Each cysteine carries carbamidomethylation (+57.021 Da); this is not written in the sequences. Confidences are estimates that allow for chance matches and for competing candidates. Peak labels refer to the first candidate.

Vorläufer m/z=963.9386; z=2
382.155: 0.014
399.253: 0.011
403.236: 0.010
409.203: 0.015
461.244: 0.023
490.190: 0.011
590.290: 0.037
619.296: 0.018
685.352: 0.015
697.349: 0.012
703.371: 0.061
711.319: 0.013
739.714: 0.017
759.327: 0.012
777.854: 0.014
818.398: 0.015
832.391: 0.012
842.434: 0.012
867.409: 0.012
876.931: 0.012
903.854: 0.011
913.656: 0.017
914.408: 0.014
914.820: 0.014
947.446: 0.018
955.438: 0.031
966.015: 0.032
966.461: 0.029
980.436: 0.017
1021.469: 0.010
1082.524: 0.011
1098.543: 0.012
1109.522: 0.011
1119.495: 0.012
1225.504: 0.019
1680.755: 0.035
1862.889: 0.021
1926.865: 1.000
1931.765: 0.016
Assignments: 409.20 y3 +DFK; 980.44 y9; 1680.76 y14; 914.41 y15 2+ +M(ox); 461.24 b3 +VM(ox)K(hib); 590.29 b4 +E; 703.37 b5 +L; 818.40 b6 +D; 947.45 b7 +E; 685.35 b5-H2O; 955.44 precursor-NH3 2+; 1926.87 precursor
Sequence: VM(ox)K(hib)ELDENGDGEVDFK - 90%
Chemical formula: C81H127N19O33S
Calculated monoisotopic mass: 1925.8564 Da
Mass error: +3.2 ppm
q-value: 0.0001
Source protein: Protein S100-A1 (S100a1, P56565)
Protein positions: 58-73

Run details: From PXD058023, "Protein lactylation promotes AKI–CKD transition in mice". Sample species: Mus musculus. Sample details: material: kidney. Peptides were produced with trypsin as the protease. These spectra were measured on timsTOF Pro. Peaks come from MaxQuant's processed lists, in which most multiply charged fragments are given as 1+.